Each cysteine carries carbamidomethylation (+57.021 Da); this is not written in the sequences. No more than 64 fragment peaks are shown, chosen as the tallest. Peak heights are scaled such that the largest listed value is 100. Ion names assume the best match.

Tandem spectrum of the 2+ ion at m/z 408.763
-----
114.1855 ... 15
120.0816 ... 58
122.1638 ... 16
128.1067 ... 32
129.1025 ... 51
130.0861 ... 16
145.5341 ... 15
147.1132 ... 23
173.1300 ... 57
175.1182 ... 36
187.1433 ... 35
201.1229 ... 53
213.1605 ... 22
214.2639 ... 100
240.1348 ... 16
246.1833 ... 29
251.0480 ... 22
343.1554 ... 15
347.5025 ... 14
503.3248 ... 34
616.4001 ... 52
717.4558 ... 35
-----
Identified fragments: 173.13 (a2); 201.12 (b2); 616.40 (y6); 129.10 (y1-H2O); 717.46 (y7); 503.32 (y5); 246.18 (y2); 147.11 (y1); 130.09 (y1-NH3)
Ranked matches:
#1 VTIGSIVK (99%)
Theoretical neutral mass: 815.5117 Da
Intensity explained: 47%
Protein match: NADH-quinone oxidoreductase subunit G (nuoG, P9WIV9)
Stretches of unproven order: G4-I6

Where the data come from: The origin of the sample is Mycobacterium tuberculosis. Conditions of this sample: material: cells; medium: Middlebrook 7H9 with OADC; extract: whole-cell lysate, in-gel trypsin digest. Proteins were proteolysed with trypsin. The experiment used Q Exactive as its mass spectrometer.